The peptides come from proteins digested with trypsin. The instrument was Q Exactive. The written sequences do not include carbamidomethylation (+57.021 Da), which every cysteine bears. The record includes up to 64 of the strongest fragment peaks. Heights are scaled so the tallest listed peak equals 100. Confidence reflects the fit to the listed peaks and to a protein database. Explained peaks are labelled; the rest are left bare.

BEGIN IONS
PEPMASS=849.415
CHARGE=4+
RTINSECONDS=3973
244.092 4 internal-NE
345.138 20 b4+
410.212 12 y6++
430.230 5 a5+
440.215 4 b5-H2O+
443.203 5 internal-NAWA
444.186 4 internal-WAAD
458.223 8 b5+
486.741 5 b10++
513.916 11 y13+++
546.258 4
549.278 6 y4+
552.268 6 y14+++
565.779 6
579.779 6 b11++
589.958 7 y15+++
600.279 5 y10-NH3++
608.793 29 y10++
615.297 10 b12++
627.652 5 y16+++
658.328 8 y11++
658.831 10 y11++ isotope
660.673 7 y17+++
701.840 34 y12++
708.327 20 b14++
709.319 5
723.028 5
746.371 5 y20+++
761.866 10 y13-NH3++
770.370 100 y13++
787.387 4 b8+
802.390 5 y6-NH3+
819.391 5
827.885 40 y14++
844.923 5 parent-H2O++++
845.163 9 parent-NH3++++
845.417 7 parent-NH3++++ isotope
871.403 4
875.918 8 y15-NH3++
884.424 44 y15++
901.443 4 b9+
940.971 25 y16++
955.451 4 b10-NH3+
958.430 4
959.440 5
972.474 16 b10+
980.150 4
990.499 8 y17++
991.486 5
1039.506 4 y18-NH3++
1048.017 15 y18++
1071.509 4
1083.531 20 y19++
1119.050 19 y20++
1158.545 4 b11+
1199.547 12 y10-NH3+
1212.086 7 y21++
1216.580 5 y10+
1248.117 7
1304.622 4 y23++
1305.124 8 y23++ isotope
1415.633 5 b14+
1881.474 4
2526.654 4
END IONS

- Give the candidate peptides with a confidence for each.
  - TGADLSNKNAWAADVIIDHSVPGNENRPNYR - 99%

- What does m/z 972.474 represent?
  What appears at m/z 972.474 is b10+, namely the first 10 residues (TGADLSNKNA), charge 1+.

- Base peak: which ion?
  m/z 770.370 corresponds to y13++, i.e. the last 13 residues (HSVPGNENRPNYR), charge 2+.

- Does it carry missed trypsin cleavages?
  It contains 1, located after K8.

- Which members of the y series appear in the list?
  y4, y6, y10, y11, y12, y13, y14, y15, y16, y17, y18, y19, y20, y21 and y23.